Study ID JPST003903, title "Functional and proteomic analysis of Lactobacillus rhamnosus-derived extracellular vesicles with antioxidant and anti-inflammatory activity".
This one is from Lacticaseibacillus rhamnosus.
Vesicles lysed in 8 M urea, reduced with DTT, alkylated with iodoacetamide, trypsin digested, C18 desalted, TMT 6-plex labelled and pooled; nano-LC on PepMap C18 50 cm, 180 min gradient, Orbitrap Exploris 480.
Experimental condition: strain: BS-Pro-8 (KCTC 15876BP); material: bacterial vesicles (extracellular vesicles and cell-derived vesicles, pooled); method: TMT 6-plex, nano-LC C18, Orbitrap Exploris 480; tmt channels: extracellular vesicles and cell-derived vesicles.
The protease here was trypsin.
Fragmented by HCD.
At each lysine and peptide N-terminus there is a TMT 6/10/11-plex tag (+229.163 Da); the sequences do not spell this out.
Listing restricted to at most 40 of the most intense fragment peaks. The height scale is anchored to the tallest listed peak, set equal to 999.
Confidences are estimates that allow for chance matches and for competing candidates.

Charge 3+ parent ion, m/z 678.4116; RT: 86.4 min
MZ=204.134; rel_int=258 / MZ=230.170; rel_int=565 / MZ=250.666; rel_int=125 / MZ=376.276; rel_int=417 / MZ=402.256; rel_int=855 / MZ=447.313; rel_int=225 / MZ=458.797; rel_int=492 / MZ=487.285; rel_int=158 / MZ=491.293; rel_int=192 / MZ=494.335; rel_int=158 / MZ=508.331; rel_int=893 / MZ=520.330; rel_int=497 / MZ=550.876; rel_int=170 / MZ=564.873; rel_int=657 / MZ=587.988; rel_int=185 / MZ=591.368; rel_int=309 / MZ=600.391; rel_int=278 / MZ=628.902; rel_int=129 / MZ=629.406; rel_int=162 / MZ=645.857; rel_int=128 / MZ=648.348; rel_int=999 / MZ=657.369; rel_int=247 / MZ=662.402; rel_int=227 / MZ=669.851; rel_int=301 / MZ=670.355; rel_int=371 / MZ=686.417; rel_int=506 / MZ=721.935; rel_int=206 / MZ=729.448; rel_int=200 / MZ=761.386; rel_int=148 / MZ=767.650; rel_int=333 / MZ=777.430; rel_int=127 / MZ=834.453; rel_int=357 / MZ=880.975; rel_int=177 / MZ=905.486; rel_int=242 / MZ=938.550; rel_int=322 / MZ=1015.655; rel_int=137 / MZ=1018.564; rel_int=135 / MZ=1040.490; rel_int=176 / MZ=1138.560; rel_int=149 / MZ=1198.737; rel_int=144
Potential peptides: {"KTDLVIAGDAAGSK": "secure"}
PTMs: only the fixed ones
Molecular formula: C81[13C]12H160N19[15N]3O27
Theoretical neutral mass: 2032.2137 Da
Mass error: -0.4 ppm
Share of listed intensity explained: 58%
Bond coverage: 10 of 13
Source protein: DNA ligase (ligA, A0AAC9LWC2)
Residues: 638-651
Species: Lacticaseibacillus rhamnosus
Stretches of unproven order: K1-D3, G12-S13
Assignments:
- 376.28: y1 +K
- 520.33: y3 +GS
- 591.37: y4 +A
- 662.40: y5 +A
- 777.43: y6 +D
- 834.45: y7 +G
- 905.49: y8 +A
- 1018.56: y9 +I
- 402.26: b3 2+ +KTD
- 458.80: b4 2+ +L
- 1015.66: b5 +V
- 508.33: b5 2+
- 564.87: b6 2+ +I
- 600.39: b7 2+ +A
- 628.90: b8 2+ +G
- 686.42: b9 2+ +D
- 721.94: b10 2+ +A
- 230.17: whole tag
- 629.41: b8 2+ 13C